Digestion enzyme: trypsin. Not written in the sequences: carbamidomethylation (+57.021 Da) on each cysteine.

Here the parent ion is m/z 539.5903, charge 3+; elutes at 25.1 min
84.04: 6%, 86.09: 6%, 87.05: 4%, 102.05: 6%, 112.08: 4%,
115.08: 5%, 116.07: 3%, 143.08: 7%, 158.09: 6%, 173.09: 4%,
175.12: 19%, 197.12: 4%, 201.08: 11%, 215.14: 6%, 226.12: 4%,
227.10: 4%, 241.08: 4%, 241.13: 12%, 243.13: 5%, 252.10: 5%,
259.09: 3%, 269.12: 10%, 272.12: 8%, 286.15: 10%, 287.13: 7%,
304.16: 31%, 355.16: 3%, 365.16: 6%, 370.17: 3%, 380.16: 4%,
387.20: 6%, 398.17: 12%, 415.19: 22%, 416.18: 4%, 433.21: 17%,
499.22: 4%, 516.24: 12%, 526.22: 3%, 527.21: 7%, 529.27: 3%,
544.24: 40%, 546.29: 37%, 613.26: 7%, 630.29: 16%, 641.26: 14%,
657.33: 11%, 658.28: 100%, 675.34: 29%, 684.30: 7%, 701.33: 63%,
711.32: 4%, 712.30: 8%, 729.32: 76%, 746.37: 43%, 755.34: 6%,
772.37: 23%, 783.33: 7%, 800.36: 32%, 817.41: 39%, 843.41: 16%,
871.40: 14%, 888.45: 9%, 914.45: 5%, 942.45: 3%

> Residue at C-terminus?
That is arginine (R).

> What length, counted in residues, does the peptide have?
14 amino acid residues.

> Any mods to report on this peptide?
No.

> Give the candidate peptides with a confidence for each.
REEENAAAAEIEER
Probability: 0.99

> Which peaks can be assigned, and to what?
175.12 [y1]; 304.16 [y2]; 433.21 [y3]; 546.29 [y4]; 675.34 [y5]; 746.37 [y6]; 817.41 [y7]; 888.45 [y8]; 286.15 [b2]; 415.19 [b3]; 544.24 [b4]; 658.28 [b5]; 729.32 [b6]; 365.16 [b6++]; 800.36 [b7]; 871.40 [b8]; 942.45 [b9]; 158.09 [y1-NH3]; 287.13 [y2-NH3]; 416.18 [y3-NH3]; 529.27 [y4-NH3]; 269.12 [b2-NH3]; 398.17 [b3-NH3]; 526.22 [b4-H2O]; 527.21 [b4-NH3]; 641.26 [b5-NH3]; 711.32 [b6-H2O]; 712.30 [b6-NH3]; 783.33 [b7-NH3]; 387.20 [a3]; 516.24 [a4]; 630.29 [a5]; 701.33 [a6]; 772.37 [a7]; 843.41 [a8]; 914.45 [a9]; 201.08 [AE internal]; 215.14 [EI-CO internal]; 243.13 [EI internal]; 272.12 [AAE internal]; 84.04 [immonium E-H2O]; 86.09 [immonium L/I]; 87.05 [immonium N]; 102.05 [immonium E]

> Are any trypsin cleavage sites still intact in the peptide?
1 in total, after R1.

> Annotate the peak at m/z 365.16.
The peak at m/z 365.16 is the ion b6++, which here means the first 6 residues (REEENA), charge 2+.

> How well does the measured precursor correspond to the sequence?
Taking 539.5885 as the calculated m/z, the error equals +3.3 ppm.

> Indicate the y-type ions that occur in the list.
y1, y2, y3, y4, y5, y6, y7 and y8.